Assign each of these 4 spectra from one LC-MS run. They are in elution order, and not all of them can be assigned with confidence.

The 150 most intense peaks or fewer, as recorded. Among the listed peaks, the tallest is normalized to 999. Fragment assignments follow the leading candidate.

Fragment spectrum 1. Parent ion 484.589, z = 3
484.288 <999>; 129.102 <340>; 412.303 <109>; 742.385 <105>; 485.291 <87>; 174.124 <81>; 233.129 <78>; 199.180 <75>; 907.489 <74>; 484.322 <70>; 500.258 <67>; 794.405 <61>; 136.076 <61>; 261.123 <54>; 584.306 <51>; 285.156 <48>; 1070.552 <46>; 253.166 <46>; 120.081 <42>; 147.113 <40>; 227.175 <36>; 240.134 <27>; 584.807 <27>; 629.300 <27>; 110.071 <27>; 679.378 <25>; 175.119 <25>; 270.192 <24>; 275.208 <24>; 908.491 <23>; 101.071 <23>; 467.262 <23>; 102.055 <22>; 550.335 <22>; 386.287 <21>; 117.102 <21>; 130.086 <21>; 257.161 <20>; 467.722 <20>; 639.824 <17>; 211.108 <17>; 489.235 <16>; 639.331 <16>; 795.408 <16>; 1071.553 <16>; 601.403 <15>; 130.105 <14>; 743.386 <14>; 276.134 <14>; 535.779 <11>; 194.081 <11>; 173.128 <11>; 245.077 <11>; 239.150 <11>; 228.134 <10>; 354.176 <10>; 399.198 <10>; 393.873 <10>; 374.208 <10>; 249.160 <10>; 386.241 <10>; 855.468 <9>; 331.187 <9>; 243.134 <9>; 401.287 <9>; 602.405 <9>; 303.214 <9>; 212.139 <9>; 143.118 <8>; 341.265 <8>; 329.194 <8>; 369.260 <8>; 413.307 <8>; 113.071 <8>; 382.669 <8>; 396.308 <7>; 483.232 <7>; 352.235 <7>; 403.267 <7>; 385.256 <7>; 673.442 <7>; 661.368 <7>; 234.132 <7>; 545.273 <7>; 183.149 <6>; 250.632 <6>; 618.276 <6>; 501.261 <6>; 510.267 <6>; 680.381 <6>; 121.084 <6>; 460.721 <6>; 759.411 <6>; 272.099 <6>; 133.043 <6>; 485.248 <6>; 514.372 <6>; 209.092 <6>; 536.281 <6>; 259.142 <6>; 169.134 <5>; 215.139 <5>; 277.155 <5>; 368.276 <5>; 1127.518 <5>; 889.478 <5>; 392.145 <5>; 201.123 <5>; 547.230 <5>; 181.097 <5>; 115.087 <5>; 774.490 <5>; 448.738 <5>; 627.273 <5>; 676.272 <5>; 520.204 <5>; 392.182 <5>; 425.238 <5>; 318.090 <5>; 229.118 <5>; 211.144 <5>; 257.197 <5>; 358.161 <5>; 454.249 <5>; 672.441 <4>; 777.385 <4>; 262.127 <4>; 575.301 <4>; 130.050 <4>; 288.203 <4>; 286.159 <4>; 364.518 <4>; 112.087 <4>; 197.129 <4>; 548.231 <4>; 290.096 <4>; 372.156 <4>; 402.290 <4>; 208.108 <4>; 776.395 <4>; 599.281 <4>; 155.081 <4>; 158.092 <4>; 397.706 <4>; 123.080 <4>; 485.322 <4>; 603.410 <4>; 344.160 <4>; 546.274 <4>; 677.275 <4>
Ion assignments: imm. Q at 101.071 | imm. E at 102.055 | imm. F at 120.081 | imm. F isotope at 121.084 | a(1) at 129.102 | y(1)-NH3 at 130.086 | a(1) isotope at 130.105 | imm. Y at 136.076 | y(1) at 147.113 | int LD-CO at 201.123 | int LD at 229.118 | int PY-CO at 233.129 | int PY-CO isotope at 234.132 | int DE at 245.077 | int YL-CO at 249.160 | a(2) at 257.161 | y(2)-H2O at 257.197 | int PY at 261.123 | int PY isotope at 262.127 | y(2) at 275.208 | int FQ at 276.134 | int YL at 277.155 | b(2) at 285.156 | b(2) isotope at 286.159 | y(5)-H2O^2 at 331.187 | int LDE at 358.161 | int PYL at 374.208 | y(3)-H2O at 385.256 | y(3)-NH3 at 386.241 | int DEF at 392.145 | int YLD at 392.182 | y(6)^2 at 397.706 | y(3) at 403.267 | y(7)^2 at 454.249 | int PYLD at 489.235 | int DEFQ at 520.204 | y(8)^2 at 535.779 | y(8)^2 isotope at 536.281 | b(4) at 545.273 | b(4) isotope at 546.274 | y(4) at 550.335 | y(9)-H2O^2 at 575.301 | y(9)^2 at 584.306 | y(9)^2 isotope at 584.807 | int PYLDE at 618.276 | y(10)-H2O^2 at 639.331 | y(10)-NH3^2 at 639.824 | y(5)-H2O at 661.368 | y(5) at 679.378 | y(5) isotope at 680.381 | y(6)-H2O at 776.395 | y(6)-NH3 at 777.385 | y(6) at 794.405 | y(6) isotope at 795.408 | y(7)-H2O at 889.478 | y(7) at 907.489 | y(7) isotope at 908.491 | y(8) at 1070.552 | y(8) isotope at 1071.553
Hits:
#1 (cam)-VQPYLDEFQKK [70%]

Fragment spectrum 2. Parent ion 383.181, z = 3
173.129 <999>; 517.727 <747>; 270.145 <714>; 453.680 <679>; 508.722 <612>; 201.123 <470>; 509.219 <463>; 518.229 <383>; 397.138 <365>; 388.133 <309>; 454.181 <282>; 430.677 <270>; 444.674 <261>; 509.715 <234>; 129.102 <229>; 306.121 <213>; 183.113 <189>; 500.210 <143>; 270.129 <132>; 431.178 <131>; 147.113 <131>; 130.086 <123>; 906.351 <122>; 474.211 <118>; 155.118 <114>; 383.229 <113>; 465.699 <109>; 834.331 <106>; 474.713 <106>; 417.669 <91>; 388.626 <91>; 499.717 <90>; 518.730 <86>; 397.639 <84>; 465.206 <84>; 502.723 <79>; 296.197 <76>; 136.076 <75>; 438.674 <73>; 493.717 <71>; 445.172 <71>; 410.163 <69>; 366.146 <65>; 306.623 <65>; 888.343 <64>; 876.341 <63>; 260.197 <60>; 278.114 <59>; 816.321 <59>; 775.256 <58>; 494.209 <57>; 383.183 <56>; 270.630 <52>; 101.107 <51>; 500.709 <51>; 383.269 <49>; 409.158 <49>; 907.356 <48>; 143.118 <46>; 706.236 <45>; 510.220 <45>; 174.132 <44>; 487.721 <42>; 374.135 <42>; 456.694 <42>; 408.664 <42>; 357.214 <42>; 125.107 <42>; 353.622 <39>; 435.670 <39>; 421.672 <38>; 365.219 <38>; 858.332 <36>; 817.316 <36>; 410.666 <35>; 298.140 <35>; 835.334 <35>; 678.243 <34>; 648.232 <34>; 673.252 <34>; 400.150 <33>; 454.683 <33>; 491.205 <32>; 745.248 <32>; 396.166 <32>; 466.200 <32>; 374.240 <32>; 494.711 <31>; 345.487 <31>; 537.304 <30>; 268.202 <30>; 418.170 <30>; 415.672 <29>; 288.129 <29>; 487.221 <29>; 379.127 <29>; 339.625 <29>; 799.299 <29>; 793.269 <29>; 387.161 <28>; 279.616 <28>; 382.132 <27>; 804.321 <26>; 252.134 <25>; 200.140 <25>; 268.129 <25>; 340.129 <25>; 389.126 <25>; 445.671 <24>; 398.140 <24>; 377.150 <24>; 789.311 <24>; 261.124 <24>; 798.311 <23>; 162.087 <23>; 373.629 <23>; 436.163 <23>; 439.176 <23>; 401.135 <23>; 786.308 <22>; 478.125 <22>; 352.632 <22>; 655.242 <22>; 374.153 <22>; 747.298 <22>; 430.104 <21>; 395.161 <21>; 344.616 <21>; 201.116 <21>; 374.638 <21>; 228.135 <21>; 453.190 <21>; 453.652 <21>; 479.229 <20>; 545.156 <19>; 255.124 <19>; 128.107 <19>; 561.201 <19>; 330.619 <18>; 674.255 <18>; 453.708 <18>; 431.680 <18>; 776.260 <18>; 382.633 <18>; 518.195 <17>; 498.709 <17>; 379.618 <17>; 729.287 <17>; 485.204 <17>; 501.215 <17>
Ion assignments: imm. K at 101.107 | y(1)-H2O at 129.102 | y(1)-NH3 at 130.086 | imm. Y at 136.076 | y(1) at 147.113 | a(2) at 173.129 | a(2) isotope at 174.132 | b(2)-H2O at 183.113 | int NL-CO at 200.140 | b(2) at 201.123 | int NL at 228.135 | y(2) at 260.197 | int YN at 278.114 | b(3)-H2O at 296.197 | y(9)^3 at 345.487 | y(3)-NH3 at 357.214 | y(6)^2 at 374.153 | y(3) at 374.240 | p^3 at 383.183 | y(7)-H2O^2 at 408.664 | y(7)-NH3^2 at 409.158 | y(7)^2 at 417.669 | y(7)^2 isotope at 418.170 | y(8)-H2O^2 at 465.206 | y(8)-NH3^2 at 465.699 | y(8)-NH3^2 isotope at 466.200 | y(8)^2 at 474.211 | y(8)^2 isotope at 474.713 | y(9)-H2O^2 at 508.722 | y(9)^2 at 517.727 | y(9)^2 isotope at 518.229 | y(9)^2 2nd isotope at 518.730 | y(4) at 537.304 | y(5)-NH3 at 673.252 | y(5)-NH3 isotope at 674.255 | y(6)-H2O at 729.287 | y(6) at 747.298 | y(7)-H2O at 816.321 | y(7) at 834.331 | y(7) isotope at 835.334 | b(8) at 888.343
Hits:
#1 LSISGDYNLK plus a calcium ion in place of two protons (+37.947 Da), site not determined [90%]
Protein match: Alpha-1-antitrypsin 1-2 (Serpina1b, P22599)

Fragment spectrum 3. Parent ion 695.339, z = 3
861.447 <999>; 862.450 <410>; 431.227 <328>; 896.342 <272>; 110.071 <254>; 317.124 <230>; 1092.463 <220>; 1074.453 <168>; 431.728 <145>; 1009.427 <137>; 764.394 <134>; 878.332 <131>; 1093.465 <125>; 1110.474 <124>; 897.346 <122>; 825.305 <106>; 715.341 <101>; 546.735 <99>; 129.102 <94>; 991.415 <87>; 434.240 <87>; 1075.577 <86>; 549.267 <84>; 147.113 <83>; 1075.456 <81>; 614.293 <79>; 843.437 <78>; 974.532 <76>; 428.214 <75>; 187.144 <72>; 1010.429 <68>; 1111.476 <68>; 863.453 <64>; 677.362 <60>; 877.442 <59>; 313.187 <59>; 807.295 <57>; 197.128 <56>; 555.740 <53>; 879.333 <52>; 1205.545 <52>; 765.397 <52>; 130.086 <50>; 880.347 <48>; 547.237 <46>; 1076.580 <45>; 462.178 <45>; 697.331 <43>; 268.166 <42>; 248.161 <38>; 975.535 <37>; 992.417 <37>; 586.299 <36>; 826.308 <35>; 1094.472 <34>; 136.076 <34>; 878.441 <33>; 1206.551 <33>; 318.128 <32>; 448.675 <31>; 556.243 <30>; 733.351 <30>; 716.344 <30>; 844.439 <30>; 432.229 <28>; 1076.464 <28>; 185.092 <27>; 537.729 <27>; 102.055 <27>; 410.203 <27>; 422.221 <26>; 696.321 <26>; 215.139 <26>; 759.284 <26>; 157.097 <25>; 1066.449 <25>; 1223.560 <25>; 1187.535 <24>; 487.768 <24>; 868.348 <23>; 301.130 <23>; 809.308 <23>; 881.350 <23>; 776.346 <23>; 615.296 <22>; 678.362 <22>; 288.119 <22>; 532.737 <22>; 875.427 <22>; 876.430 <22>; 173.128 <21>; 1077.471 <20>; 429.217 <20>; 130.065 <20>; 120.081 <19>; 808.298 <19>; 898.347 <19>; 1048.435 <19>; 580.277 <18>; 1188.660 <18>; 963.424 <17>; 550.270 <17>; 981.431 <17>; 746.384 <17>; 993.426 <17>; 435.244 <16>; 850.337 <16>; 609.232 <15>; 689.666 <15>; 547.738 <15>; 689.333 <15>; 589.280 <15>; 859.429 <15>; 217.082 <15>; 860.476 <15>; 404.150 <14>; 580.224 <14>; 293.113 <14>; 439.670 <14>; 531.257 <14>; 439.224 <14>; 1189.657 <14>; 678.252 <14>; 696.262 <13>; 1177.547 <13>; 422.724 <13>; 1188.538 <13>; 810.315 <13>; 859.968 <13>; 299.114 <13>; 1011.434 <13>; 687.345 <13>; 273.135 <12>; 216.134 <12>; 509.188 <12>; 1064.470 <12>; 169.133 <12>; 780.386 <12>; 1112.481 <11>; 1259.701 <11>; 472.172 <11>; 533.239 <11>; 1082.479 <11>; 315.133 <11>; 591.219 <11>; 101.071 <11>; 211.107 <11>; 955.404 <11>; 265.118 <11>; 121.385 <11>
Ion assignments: imm. E at 102.055 | imm. H at 110.071 | y(1)-H2O at 129.102 | y(1)-NH3 at 130.086 | imm. Y at 136.076 | y(1) at 147.113 | int PS-CO at 157.097 | int PS at 185.092 | int LT-CO at 187.144 | int LT-H2O at 197.128 | int LT at 215.139 | int SK at 216.134 | int ES at 217.082 | y(2) at 248.161 | int YE-CO at 265.118 | int SEA at 288.119 | int YE at 293.113 | b(2)-H2O at 299.114 | int PSK at 313.187 | b(2) at 317.124 | b(2) isotope at 318.128 | b(6)-H2O^2 at 404.150 | y(7)-H2O^2 at 422.221 | y(7)-H2O^2 isotope at 422.724 | int PSKD at 428.214 | int PSKD isotope at 429.217 | y(7)^2 at 431.227 | y(7)^2 isotope at 431.728 | y(7)^2 2nd isotope at 432.229 | y(3) at 434.240 | y(3) isotope at 435.244 | b(7)-H2O^2 at 439.670 | b(7)^2 at 448.675 | b(3)-H2O at 462.178 | y(8)^2 at 487.768 | int YESE at 509.188 | y(4)-H2O at 531.257 | b(9)-H2O^2 at 546.735 | b(9)-H2O^2 isotope at 547.237 | b(9)-H2O^2 2nd isotope at 547.738 | y(4) at 549.267 | y(4) isotope at 550.270 | b(9)^2 at 555.740 | b(9)^2 isotope at 556.243 | b(4)-H2O at 591.219 | b(4) at 609.232 | int PSKDW at 614.293 | int PSKDW isotope at 615.296 | y(5) at 677.362 | b(5)-H2O at 678.252 | y(5) isotope at 678.362 | p-H2O^3 at 689.333 | p-H2O^3 isotope at 689.666 | int PSKDWT at 715.341 | int PSKDWT isotope at 716.344 | y(6)-H2O at 746.384 | y(6) at 764.394 | y(6) isotope at 765.397 | b(6)-H2O at 807.295 | b(6)-H2O isotope at 808.298 | b(6) at 825.305 | b(6) isotope at 826.308 | y(7)-H2O at 843.437 | y(7)-H2O isotope at 844.439 | y(7) at 861.447 | y(7) isotope at 862.450 | y(7) 2nd isotope at 863.453 | a(7) at 868.348 | b(7)-H2O at 878.332 | b(7)-H2O isotope at 879.333 | b(7) at 896.342 | b(7) isotope at 897.346 | b(7) 2nd isotope at 898.347 | y(8) at 974.532 | y(8) isotope at 975.535 | a(8) at 981.431 | b(8)-H2O at 991.415 | b(8)-H2O isotope at 992.417 | b(8)-H2O 2nd isotope at 993.426 | b(8) at 1009.427 | b(8) isotope at 1010.429 | b(8) 2nd isotope at 1011.434 | y(9) at 1075.577 | y(9) isotope at 1076.580 | a(9) at 1082.479 | b(9)-H2O at 1092.463 | b(9)-H2O isotope at 1093.465 | b(9)-H2O 2nd isotope at 1094.472 | b(9) at 1110.474 | b(9) isotope at 1111.476 | b(9) 2nd isotope at 1112.481 | y(10) at 1188.660 | y(10) isotope at 1189.657 | b(10)-H2O at 1205.545 | b(10)-H2O isotope at 1206.551 | b(10) at 1223.560 | y(11) at 1259.701
Hits:
#1 H(ox)YYESEALTIPSKDWTK [70%]

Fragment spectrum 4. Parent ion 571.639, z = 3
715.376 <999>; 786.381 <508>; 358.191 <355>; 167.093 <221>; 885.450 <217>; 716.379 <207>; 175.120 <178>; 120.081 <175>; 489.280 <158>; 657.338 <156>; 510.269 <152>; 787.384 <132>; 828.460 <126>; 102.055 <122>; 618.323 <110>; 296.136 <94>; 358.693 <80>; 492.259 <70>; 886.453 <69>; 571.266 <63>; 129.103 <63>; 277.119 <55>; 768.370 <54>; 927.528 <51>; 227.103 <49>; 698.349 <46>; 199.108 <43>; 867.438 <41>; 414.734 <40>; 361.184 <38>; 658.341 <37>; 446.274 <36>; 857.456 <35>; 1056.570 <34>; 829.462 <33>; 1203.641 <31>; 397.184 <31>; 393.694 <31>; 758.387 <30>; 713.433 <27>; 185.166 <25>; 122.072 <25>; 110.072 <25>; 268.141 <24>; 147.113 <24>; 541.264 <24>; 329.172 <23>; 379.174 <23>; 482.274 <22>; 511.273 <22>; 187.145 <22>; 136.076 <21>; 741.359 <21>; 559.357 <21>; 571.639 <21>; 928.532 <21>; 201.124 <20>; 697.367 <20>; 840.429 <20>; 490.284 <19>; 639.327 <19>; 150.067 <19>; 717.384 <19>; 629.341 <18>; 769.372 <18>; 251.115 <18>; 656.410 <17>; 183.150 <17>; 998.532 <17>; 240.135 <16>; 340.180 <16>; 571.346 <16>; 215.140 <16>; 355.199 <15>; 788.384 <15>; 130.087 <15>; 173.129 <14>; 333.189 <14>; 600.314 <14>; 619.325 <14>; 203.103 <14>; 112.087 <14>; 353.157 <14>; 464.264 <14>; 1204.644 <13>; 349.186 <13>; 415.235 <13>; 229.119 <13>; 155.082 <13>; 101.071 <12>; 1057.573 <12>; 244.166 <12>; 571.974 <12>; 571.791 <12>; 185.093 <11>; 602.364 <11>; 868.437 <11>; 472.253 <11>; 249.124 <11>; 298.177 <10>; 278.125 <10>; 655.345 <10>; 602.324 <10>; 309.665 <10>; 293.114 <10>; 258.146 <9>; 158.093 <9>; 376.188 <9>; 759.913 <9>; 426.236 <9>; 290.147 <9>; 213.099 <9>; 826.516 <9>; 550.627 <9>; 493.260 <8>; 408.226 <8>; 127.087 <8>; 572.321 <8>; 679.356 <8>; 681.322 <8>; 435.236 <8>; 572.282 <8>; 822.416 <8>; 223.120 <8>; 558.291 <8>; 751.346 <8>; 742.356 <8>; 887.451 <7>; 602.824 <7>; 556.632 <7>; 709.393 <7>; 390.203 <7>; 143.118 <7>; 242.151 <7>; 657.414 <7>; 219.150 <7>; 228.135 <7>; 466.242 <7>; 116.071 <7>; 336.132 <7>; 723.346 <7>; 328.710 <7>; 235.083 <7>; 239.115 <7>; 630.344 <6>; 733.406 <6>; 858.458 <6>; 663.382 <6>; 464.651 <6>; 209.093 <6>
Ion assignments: imm. E at 102.055 | imm. H at 110.072 | imm. R-NH3 at 112.087 | imm. F at 120.081 | y(1)-NH3 at 158.093 | a(1) at 167.093 | y(1) at 175.120 | int TT-H2O at 185.093 | int TI-CO at 187.145 | int PE-CO at 199.108 | int EV-CO at 201.124 | int TT at 203.103 | int PE-H2O at 209.093 | int TI at 215.140 | int PE at 227.103 | int EV at 229.119 | int EK-H2O at 240.135 | int FE-CO at 249.124 | int EK at 258.146 | a(2) at 268.141 | int FE at 277.119 | int FE isotope at 278.125 | y(2) at 290.147 | b(2) at 296.136 | y(5)^2 at 309.665 | b(5)^2 at 329.172 | y(6)-H2O^2 at 349.186 | int PEK at 355.199 | y(6)^2 at 358.191 | y(6)^2 isotope at 358.693 | y(3) at 361.184 | int FEV at 376.188 | b(3)-H2O at 379.174 | int IFE at 390.203 | b(6)^2 at 393.694 | b(3) at 397.184 | y(7)^2 at 414.734 | y(7)^2 isotope at 415.235 | int PEKA at 426.236 | y(8)^2 at 464.264 | y(4)-NH3 at 472.253 | a(4) at 482.274 | y(4) at 489.280 | y(4) isotope at 490.284 | b(4)-H2O at 492.259 | b(4)-H2O isotope at 493.260 | b(4) at 510.269 | b(4) isotope at 511.273 | int PEKAD at 541.264 | p^3 at 571.639 | p^3 isotope at 571.974 | y(5)-H2O at 600.314 | y(10)^2 at 602.324 | y(10)^2 isotope at 602.824 | y(5) at 618.323 | y(5) isotope at 619.325 | a(5) at 629.341 | a(5) isotope at 630.344 | b(5)-H2O at 639.327 | b(5) at 657.338 | b(5) isotope at 658.341 | y(6)-H2O at 697.367 | y(6)-NH3 at 698.349 | y(12)^2 at 709.393 | y(6) at 715.376 | y(6) isotope at 716.379 | y(6) 2nd isotope at 717.384 | a(6) at 758.387 | y(13)^2 at 759.913 | b(6)-H2O at 768.370 | b(6)-H2O isotope at 769.372 | b(6) at 786.381 | b(6) isotope at 787.384 | b(6) 2nd isotope at 788.384 | y(7) at 828.460 | y(7) isotope at 829.462 | a(7) at 857.456 | a(7) isotope at 858.458 | b(7)-H2O at 867.438 | b(7)-H2O isotope at 868.437 | b(7) at 885.450 | b(7) isotope at 886.453 | b(7) 2nd isotope at 887.451 | y(8) at 927.528 | y(8) isotope at 928.532 | b(8) at 998.532 | y(9) at 1056.570 | y(9) isotope at 1057.573 | y(10) at 1203.641 | y(10) isotope at 1204.644
Hits:
#1 (cam)-HTTIFEVLPEKADR [50%]
#2 H(cam)TTIFEVLPEKADR [25%]
The doubt is over which residue is modified.

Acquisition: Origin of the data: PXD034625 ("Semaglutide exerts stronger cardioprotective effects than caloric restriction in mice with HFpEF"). The sample comes from Mus musculus. Recorded for this sample: material: blood plasma. The peptides result from digestion with trypsin. Fragmentation type: HCD.